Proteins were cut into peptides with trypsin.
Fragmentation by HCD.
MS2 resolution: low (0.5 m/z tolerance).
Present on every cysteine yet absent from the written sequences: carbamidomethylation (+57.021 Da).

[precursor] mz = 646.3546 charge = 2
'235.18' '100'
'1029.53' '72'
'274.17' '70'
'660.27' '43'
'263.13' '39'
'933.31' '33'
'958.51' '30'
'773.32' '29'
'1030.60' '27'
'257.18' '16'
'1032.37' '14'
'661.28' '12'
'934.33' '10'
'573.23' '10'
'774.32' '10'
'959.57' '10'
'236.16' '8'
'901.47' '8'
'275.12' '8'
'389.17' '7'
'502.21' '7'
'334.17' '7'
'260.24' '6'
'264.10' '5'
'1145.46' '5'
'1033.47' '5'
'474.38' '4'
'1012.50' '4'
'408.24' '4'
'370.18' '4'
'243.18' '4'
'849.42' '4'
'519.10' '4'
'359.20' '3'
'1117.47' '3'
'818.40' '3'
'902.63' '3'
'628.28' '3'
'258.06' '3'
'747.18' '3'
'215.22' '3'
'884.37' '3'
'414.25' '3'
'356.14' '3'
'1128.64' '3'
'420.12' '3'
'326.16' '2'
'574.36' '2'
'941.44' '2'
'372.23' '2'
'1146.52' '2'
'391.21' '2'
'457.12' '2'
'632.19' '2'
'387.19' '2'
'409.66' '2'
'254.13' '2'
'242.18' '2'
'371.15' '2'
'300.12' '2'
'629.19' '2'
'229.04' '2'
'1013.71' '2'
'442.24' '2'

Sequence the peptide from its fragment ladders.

Precursor m/z 646.3546 at 2+ works out to 1290.695 Da neutral mass.

y series, read from the C-terminus, starting from water plus a proton (19.018):
y2 274.17: +255.15 = a gap consistent with R + V
y3 389.17: +115.00 = D
y5 573.23: +184.06 = a gap consistent with A + L/I, or P + S
y6 660.27: +87.04 = S
y8 901.47: +241.20 = a gap consistent with K/Q + L/I
y9 958.51: +57.04 = G
y10 1029.53: +71.02 = A
y11 1128.64: +99.11 = V
From the final y ion to the whole peptide (MH+): 163.06 = Y

b ions, from the N-terminus, starting at a proton (1.007):
b2 263.13: +262.12 = a gap consistent with D + F, or D + M(+15.99), or M + M, or V + Y
b3 334.17: +71.04 = A
b4 391.21: +57.04 = G
b5 519.10: +127.89 = K/Q
b6 632.19: +113.09 = L/I
b ion 1117.47: +485.28 = residues left unassigned
Whole peptide (MH+, less water) minus the last b ion: 156.22 = R

From b 1117.47, y 274.17 and the neutral mass: 98.93 = V

Together the steps give YVAG(K/Q)LS<gap 184.06>DVR, with each open stretch written as its mass. L = Leu or Ile.

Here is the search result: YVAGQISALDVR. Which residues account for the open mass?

The gap of 184.06 is AL, calculated 184.121.
Whole peptide: calculated 1290.693 Da, measured 1290.695.

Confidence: 99%
Marked peaks: {"y2": 274.17, "y3": 389.17, "y5": 573.23, "y6": 660.27, "y7 2+": 387.19, "y8": 901.47, "y9": 958.51, "y10": 1029.53, "y11": 1128.64, "b2": 263.13, "b3": 334.17, "b4": 391.21, "b5": 519.10, "b6": 632.19, "b11": 1117.47, "y2-NH3": 257.18, "y3-NH3": 372.23, "y8-NH3": 884.37, "y9-NH3": 941.44, "y10-NH3": 1012.50, "a2": 235.18, "y7 or b8-NH3": 773.32, "y5 M+1": 574.36, "y6 M+1": 661.28, "y8 M+1": 902.63, "y9 M+1": 959.57, "y10 M+1": 1030.60}